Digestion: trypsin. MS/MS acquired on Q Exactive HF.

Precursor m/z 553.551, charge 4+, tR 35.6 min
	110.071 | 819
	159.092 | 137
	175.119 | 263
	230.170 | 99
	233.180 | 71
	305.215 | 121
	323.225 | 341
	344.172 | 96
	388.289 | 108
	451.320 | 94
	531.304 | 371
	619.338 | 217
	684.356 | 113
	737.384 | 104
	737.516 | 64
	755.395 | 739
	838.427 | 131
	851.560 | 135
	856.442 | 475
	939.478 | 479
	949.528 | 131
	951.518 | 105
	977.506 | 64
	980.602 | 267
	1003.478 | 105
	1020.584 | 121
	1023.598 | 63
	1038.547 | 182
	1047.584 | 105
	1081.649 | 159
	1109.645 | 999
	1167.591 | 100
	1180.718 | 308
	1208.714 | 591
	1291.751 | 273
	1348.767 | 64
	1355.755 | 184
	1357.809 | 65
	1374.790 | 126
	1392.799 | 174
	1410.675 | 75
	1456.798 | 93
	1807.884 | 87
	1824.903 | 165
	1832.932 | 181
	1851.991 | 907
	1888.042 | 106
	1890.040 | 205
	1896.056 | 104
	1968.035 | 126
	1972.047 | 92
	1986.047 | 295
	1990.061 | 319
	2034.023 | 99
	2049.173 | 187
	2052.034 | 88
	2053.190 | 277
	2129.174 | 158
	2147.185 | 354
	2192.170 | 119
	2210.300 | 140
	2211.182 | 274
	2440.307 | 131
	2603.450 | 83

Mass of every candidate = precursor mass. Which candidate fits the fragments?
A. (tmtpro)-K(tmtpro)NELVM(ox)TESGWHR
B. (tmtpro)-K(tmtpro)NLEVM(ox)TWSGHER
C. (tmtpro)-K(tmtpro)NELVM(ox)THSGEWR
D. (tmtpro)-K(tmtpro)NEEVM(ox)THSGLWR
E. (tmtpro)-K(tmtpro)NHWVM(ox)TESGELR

Answer: D ((tmtpro)-K(tmtpro)NEEVM(ox)THSGLWR). Looking at matched b and y ions, we get 4 for A, 3 for B, 4 for C, 12 for D and 3 for E.

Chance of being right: 0.99
Fragment annotation: 110.07 [immonium H], 159.09 [immonium W], 175.12 [y1], 305.22 [whole tag], 344.17 [y2-NH3], 531.30 [y4], 737.38 [y6-H2O], 737.52 [b1], 755.40 [y6], 838.43 [y7-H2O], 851.56 [b2], 856.44 [y7], 939.48 [y8-CH4SO], 980.60 [b3], 1003.48 [y8], 1038.55 [y9-CH4SO], 1081.65 [a4], 1109.65 [b4], 1167.59 [y10-CH4SO], 1180.72 [a5], 1208.71 [b5], 1291.75 [b6-CH4SO], 1355.76 [b6], 1392.80 [b7-CH4SO], 1410.68 [y12-CH4SO], 1456.80 [b7], 2211.18 [precursor]